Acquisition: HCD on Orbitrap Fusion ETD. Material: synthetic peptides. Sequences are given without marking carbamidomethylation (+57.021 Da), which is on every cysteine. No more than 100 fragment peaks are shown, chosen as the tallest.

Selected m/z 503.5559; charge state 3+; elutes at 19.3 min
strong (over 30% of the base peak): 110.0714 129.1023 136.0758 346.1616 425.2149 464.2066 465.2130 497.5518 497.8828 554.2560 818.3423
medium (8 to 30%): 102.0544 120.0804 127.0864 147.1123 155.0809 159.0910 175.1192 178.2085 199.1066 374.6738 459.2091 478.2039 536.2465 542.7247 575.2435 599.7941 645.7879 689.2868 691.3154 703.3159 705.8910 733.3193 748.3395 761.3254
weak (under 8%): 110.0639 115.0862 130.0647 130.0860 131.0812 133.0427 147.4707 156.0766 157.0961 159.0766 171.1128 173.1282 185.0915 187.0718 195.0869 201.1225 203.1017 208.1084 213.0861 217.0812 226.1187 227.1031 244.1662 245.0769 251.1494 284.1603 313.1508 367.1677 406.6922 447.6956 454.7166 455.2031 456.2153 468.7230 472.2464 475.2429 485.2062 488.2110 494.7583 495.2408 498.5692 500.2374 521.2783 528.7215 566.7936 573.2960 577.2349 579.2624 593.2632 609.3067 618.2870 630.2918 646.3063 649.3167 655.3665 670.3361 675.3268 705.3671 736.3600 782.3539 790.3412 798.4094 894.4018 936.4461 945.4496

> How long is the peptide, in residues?
Residue count: 12.

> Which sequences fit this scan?
DSRESWGHESYR, probability 99%

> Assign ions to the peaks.
102.0544 (Imm-E); 110.0714 (Imm-H); 136.0758 (Imm-Y); 159.0910 (Imm-W); 175.1192 (y1); 195.0869 (int(GH)); 217.0812 (int(ES)); 346.1616 (y5++); 374.6738 (y6++); 425.2149 (y3); 465.2130 (y11+++); 478.2039 (b8++); 488.2110 (b4); 497.5518 (p-H2O+++); 497.8828 (p-NH3+++); 536.2465 (y4-H2O); 542.7247 (b9++); 554.2560 (y4); 575.2435 (b5); 577.2349 (b10-H2O++); 691.3154 (y5); 733.3193 (a6); 748.3395 (y6); 761.3254 (b6); 790.3412 (a7); 818.3423 (b7)